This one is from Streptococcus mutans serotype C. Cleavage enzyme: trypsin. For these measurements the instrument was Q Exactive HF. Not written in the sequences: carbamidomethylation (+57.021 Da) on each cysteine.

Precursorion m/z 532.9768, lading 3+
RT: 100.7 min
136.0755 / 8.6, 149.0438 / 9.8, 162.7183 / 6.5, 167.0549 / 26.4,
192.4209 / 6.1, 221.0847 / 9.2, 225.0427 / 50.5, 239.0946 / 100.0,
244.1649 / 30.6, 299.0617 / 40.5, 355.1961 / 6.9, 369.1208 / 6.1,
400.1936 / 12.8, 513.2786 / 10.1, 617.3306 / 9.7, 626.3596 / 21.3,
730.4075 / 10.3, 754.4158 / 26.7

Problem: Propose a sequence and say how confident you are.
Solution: RNEILQLLMLEPK [0.99]

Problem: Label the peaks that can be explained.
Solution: 244.1649 y2; 617.3306 y5; 730.4075 y6; 400.1936 b3; 513.2786 b4; 626.3596 b5; 754.4158 b6; 355.1961 y3-H2O

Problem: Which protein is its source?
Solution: Fe-S cluster assembly ATPase SufC (sufC, A0AAX1K0V3), residues 153 to 165.

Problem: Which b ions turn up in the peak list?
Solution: b3, b4, b5 and b6.

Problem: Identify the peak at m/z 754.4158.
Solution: Ion: b6. m/z: 754.4158. Corresponds to the first 6 residues (RNEILQ), charge 1+.